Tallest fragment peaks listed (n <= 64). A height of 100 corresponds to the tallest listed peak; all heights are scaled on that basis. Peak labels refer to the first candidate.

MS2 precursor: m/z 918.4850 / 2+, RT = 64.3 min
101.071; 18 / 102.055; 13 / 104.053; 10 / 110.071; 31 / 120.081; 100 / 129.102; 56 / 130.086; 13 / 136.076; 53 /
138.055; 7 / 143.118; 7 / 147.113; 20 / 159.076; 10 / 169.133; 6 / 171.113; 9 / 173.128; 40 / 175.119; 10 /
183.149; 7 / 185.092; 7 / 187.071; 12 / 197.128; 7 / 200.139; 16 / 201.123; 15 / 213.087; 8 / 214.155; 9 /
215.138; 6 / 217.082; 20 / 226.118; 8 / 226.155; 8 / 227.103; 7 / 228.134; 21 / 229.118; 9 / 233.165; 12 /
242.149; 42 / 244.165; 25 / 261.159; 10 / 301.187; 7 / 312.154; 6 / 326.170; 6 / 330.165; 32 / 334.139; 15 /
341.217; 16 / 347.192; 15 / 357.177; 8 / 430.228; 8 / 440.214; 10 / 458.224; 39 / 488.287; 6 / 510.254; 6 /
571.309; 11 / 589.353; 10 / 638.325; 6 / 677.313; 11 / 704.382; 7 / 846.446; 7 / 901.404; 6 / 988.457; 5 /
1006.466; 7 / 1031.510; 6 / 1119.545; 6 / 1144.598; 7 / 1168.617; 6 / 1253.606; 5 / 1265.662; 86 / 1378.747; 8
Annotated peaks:
- 101.071: Imm-Q
- 102.055: Imm-E
- 129.102: y1-H2O
- 130.086: y1-NH3
- 136.076: Imm-Y
- 147.113: y1
- 217.082: b2
- 312.154: b3-H2O
- 330.165: b3
- 357.177: internal DLQ
- 430.228: a4
- 440.214: b4-H2O
- 458.224: b4
- 571.309: b5
- 589.353: y5
- 677.313: internal PSYTLD
- 704.382: y6
- 1168.617: y10
- 1265.662: y11
- 1378.747: y12
First choice: TDLQIPSYTLDLSEIK
Certainty: confident, 99%
Modified residues: none; Calculated monoisotopic mass: 1834.9564 Da; Error: -0.5 ppm; Intensity explained: 43%; Bond coverage: 8 of 15; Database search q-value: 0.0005; Peptide ends: one end was not made by the enzyme; Stretches of unproven order: T1-D2, S7-L10, L12-I15

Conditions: Digestion was done with trypsin. The instrument was Q Exactive HF-X.